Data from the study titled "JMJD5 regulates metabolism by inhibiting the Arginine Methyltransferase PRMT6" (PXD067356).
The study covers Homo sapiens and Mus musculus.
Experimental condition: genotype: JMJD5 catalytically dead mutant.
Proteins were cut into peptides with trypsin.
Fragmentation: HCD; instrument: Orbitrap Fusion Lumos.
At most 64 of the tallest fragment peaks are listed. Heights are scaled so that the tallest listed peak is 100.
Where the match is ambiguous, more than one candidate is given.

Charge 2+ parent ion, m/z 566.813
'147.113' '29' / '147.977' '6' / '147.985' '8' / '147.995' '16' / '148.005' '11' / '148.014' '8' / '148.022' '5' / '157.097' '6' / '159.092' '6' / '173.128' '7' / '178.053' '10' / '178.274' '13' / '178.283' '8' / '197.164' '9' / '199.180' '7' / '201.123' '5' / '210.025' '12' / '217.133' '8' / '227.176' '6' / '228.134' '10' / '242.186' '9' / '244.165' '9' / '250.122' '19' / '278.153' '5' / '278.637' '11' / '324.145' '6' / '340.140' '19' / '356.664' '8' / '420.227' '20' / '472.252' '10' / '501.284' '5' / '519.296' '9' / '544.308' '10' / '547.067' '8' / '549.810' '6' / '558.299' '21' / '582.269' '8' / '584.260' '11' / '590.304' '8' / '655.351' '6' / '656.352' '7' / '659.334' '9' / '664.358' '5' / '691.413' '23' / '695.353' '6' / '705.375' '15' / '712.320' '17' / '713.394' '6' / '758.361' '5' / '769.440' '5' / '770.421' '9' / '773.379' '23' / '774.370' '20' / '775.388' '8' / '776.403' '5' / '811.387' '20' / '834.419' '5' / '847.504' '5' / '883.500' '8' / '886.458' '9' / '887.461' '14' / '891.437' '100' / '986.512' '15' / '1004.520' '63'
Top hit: KLGEWVGLCK [confident]
Modified residues: none
Backbone bonds with an ion: 9 of 9
Neutral mass: 1131.611 Da
Peak assignments: 147.113 y_1+, 157.097 internal-VG, 159.092 imm W, 242.186 b_2+, 250.122 y_2+, 420.227 y_4+, 519.296 y_5+, 558.299 precursor-NH3++, 705.375 y_6+, 713.394 b_6+, 770.421 b_7+, 834.419 y_7+, 883.500 b_8+, 891.437 y_8+, 986.512 b_9+, 1004.520 y_9+